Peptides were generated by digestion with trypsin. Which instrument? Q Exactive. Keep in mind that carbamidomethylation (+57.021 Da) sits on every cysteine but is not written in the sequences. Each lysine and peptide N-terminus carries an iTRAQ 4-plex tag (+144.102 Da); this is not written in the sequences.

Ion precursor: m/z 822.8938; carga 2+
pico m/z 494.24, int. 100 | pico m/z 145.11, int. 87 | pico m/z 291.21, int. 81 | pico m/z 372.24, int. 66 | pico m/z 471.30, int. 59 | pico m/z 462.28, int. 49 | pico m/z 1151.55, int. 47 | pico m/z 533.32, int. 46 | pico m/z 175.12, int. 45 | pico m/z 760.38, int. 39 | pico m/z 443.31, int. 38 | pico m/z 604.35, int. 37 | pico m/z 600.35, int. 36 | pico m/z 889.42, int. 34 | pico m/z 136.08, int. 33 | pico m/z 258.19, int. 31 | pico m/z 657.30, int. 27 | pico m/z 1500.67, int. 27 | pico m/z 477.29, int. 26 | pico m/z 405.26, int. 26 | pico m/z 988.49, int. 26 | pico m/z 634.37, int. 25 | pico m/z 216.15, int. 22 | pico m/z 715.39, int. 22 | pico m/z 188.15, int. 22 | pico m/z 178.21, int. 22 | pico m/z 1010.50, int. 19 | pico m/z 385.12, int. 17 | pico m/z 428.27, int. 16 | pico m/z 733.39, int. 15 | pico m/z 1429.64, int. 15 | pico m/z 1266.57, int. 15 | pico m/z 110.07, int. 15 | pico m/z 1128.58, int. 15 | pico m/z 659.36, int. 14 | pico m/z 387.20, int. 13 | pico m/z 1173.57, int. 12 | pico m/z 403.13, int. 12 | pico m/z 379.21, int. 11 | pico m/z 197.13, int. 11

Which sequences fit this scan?
AYDYVECPVTGAR
Match probability: 0.99
Alternative assignments: none close

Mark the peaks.
494.24 b3; 145.11 whole tag; 1151.55 y10; 175.12 y1; 760.38 y7; 600.35 y6; 889.42 y8; 136.08 imm Y; 657.30 b4; 988.49 y9; 216.15 b1; 188.15 a1; 1429.64 y12; 1266.57 y11; 387.20 y4-NH3; 379.21 b2

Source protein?
Holocytochrome c-type synthase (Hccs, P53702), residues 64 to 76.

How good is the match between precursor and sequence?
The expected m/z is 822.8940, making the error -0.3 ppm.

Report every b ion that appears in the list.
b1, b2, b3 and b4.

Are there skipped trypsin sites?
No.